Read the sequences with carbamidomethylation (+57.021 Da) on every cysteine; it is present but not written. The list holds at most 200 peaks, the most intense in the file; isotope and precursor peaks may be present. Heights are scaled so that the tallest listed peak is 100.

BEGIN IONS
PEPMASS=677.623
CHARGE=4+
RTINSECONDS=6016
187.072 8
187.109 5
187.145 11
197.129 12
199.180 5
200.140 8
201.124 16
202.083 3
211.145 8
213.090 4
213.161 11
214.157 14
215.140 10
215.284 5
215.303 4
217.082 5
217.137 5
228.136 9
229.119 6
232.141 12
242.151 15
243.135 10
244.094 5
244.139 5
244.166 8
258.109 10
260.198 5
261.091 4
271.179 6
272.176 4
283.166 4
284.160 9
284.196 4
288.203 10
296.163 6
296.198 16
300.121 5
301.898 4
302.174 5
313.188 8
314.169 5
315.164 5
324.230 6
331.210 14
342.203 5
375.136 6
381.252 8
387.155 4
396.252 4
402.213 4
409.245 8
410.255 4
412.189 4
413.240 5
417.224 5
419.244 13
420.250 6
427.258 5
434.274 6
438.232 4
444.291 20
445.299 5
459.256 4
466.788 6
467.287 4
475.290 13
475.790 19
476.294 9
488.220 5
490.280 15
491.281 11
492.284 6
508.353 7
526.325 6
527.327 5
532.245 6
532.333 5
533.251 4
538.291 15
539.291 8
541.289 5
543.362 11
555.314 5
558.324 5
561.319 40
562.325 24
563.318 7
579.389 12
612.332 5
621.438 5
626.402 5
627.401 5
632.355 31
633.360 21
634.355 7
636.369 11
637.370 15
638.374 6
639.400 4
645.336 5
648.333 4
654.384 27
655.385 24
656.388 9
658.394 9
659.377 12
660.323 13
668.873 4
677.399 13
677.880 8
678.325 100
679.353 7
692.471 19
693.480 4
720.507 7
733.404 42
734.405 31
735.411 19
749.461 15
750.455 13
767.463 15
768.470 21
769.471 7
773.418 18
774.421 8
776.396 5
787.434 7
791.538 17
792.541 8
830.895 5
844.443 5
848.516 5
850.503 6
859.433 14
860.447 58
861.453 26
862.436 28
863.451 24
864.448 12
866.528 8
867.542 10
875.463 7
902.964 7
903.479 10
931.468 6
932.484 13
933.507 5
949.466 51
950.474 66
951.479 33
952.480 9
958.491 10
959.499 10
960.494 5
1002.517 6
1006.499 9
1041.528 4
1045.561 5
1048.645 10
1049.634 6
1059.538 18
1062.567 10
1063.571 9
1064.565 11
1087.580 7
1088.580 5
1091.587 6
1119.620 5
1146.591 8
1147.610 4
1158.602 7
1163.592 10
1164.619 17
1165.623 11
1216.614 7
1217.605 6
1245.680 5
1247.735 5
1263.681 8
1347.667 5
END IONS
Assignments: y2+ +GR = 232.141 | y3+ +V = 331.210 | y4+ +I = 444.291 | y5+ +V = 543.362 | y6+ +D = 658.394 | y7+ +D = 773.418 | y8+ +S = 860.447 | y10+ +NI = 1087.580 | y11+ +E = 1216.614 | y12+ +M = 1347.667 | b5+ = 508.353 | b6+ +A = 579.389 | b7+ +L = 692.471 | b8+ +V = 791.538 | b11+ +AGE = 1048.645 | b14+ +AAG = 1247.735 | y19-NH3++ = 950.474 | int. VAG = 228.136 | int. AGE = 258.109 | int. ALV = 284.196 | int. PIL = 324.230 | int. MEN = 375.136 | int. DVIV = 427.258 | int. IMEN = 488.220 | int. PILLAL = 621.438 | y4+ 13C = 445.299 | b7+ 13C = 693.480 | y7+ 13C = 774.421 | b8+ 13C = 792.541 | y8+ 13C = 861.453 | y10+ 13C = 1088.580
Interpretation: APILLALVAGEAAGIMENISDDVIVGR - 0.99
Modifications: none
Chemical formula: C119H203N31O38S
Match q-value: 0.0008
Protein's organism: Homo sapiens
Probably mixed in: QLALEVIVTLSETAAAMLR (3+, m/z 677.05): b2+ = 242.151 | y2+ = 288.203 | b3+ = 313.188 | y3+ = 419.244 | y4+ = 490.280 | b5+ = 555.314 | y5+ = 561.319 | y6+ = 632.355 | b6+ = 654.384 | y7+ = 733.404 | b7+ = 767.463 | y10+ = 1062.567

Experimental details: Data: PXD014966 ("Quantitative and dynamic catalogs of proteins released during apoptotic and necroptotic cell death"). The sample was taken from Homo sapiens. Protease: trypsin. Frag. method: HCD.